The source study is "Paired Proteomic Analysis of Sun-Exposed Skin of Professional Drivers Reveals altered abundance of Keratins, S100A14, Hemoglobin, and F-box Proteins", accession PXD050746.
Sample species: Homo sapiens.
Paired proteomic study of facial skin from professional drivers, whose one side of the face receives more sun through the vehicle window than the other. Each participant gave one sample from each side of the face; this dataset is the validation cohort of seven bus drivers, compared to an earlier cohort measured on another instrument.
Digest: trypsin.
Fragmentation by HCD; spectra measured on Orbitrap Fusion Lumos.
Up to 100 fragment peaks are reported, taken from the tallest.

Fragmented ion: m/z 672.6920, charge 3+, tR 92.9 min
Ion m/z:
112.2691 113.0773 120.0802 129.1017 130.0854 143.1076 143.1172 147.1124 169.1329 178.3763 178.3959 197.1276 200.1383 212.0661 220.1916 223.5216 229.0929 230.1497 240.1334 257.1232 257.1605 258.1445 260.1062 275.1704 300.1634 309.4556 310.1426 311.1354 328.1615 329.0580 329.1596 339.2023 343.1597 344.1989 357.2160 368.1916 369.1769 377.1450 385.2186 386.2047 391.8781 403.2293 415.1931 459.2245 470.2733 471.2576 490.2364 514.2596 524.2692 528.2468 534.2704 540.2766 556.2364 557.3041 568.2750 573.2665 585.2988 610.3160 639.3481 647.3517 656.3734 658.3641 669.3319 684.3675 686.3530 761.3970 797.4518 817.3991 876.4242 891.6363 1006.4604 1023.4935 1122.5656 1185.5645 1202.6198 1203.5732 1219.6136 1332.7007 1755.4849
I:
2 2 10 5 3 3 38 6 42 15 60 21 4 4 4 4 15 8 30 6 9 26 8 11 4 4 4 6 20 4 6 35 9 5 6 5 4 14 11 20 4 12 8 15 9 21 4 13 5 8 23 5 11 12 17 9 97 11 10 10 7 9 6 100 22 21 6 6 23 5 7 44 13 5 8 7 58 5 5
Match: (+57.02)-ISVNNVLPVFDNLMQQK - moderate, 75% / none of these - very weak, 25%
What each peak is:
immonium F	120.0802
y1-H2O	129.1017
y1-NH3	130.0854
a1	143.1172
y1	147.1124
int PV-CO	169.1329
int PV	197.1276
int NN	229.0929
a2	230.1497
b2-H2O	240.1334
int QQ	257.1232
y2-H2O	257.1605
b2	258.1445
int MQ	260.1062
y2	275.1704
int VNN	328.1615
b3-H2O	339.2023
int DNL	343.1597
int PVF	344.1989
b3	357.2160
int FDN	377.1450
y3-H2O	385.2186
y3-NH3	386.2047
y3	403.2293
int SVNN	415.1931
int PVFD	459.2245
b4	471.2576
y4	534.2704
a5	557.3041
b5-NH3	568.2750
int PVFDN	573.2665
b5	585.2988
y10(2+)	610.3160
y5	647.3517
a6	656.3734
b6	684.3675
int PVFDNL	686.3530
y6	761.3970
b7	797.4518
y7	876.4242
y8-NH3	1006.4604
y8	1023.4935
y9	1122.5656
y10	1219.6136
y11	1332.7007